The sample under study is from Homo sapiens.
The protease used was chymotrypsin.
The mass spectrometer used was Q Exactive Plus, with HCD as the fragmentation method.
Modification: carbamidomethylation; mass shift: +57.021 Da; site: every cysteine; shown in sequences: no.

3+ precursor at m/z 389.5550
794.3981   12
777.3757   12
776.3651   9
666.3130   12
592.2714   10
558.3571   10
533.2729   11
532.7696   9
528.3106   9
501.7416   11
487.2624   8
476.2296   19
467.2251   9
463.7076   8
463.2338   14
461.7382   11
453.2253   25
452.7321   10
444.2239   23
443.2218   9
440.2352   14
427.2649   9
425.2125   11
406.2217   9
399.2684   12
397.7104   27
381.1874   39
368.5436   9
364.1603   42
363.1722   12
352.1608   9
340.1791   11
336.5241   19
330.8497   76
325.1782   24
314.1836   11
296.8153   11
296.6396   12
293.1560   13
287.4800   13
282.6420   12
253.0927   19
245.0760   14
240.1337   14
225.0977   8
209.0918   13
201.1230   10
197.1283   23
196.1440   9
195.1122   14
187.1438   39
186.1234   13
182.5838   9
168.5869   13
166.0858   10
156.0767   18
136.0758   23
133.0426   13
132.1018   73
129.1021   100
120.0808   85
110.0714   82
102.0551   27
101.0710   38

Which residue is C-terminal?
Leucine or isoleucine, written L/I.

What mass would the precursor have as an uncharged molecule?
Neutral mass = 3 × (m/z − 1.00728) = 1165.643 Da.

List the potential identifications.
KDHVEGKQIL (0.99)

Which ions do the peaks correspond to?
| m/z | ion |
|---|---|
| 101.0710 | immonium Q |
| 102.0551 | immonium E |
| 110.0714 | immonium H |
| 132.1018 | y1 |
| 182.5838 | b3-17^2 |
| 296.6396 | b5-17^2 |
| 314.1836 | GKQ internal |
| 352.1608 | DHV internal |
| 363.1722 | b3-18 |
| 364.1603 | b3-17 |
| 381.1874 | b3 |
| 397.7104 | b7^2 |
| 427.2649 | GKQI internal |
| 443.2218 | EGKQ internal |
| 452.7321 | b8-18^2 |
| 453.2253 | b8-17^2 |
| 461.7382 | b8^2 |
| 463.2338 | b4-17 |
| 558.3571 | y5 |
| 592.2714 | b5-17 |
| 666.3130 | b6 |
| 777.3757 | b7-17 |

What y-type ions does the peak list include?
y1 and y5.

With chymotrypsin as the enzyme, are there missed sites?
No.